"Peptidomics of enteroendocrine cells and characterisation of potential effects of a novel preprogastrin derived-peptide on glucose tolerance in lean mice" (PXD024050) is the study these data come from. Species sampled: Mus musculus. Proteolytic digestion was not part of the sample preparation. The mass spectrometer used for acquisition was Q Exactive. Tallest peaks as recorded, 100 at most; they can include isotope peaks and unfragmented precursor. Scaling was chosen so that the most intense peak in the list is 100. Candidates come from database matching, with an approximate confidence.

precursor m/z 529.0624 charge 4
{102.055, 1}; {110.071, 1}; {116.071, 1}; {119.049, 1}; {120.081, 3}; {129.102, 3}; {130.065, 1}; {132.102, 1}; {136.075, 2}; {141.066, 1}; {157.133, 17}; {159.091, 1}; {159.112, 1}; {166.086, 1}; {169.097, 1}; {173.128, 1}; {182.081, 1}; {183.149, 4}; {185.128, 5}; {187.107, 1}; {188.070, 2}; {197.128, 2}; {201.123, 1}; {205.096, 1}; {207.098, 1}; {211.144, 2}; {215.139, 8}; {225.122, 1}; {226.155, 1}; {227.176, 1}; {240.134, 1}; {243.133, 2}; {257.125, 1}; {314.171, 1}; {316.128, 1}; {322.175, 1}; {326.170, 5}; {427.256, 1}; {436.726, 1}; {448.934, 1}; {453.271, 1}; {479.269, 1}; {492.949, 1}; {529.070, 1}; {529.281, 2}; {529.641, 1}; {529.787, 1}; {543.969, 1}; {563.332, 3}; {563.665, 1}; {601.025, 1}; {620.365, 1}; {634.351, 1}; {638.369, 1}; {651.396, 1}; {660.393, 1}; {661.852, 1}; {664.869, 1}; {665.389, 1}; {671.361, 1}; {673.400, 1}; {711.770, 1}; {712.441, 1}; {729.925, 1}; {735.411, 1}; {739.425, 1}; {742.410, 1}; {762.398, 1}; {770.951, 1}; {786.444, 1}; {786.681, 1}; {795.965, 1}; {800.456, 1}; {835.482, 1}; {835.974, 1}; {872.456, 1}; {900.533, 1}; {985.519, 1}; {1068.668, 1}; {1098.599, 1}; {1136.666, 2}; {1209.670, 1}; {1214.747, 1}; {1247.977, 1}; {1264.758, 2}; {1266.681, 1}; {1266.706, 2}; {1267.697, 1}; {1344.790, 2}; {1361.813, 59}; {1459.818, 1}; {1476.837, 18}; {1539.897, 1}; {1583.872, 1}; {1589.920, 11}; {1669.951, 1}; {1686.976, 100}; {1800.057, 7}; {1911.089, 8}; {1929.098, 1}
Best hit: AIELPIDPKLNKRRGFVF [0.90]
Monoisotopic mass: 2112.2208 Da
Backbone bonds with an ion: 9 of 17
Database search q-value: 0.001
Source protein: Heterogeneous nuclear ribonucleoprotein A/B (Hnrnpab, Q99020)
Protein's organism: Mus musculus
Order taken from the database: A1-I2, L10-V17
Fragment matches:
y1 166.086
y9 1136.666
y10 1264.758
y11 1361.813
y12 1476.837
y12+++ 492.949
y13 1589.920
y14 1686.976
y15 1800.057
y15++ 900.533
y16 1929.098
b2 185.128
b3 314.171
b4 427.256
y11-NH3 1344.790
y12-NH3 1459.818
y12-H2O++ 729.925
y14-NH3 1669.951
y14-NH3++ 835.482
y16-H2O 1911.089
a2 157.133
internal LP-CO 183.149
internal GF 205.096
internal LP 211.144
internal IE-CO 215.139
internal IE-H2O 225.122
internal PK 226.155
internal IE 243.133
internal PID 326.170
internal IELP 453.271
imm(E) 102.055
imm(F) 120.081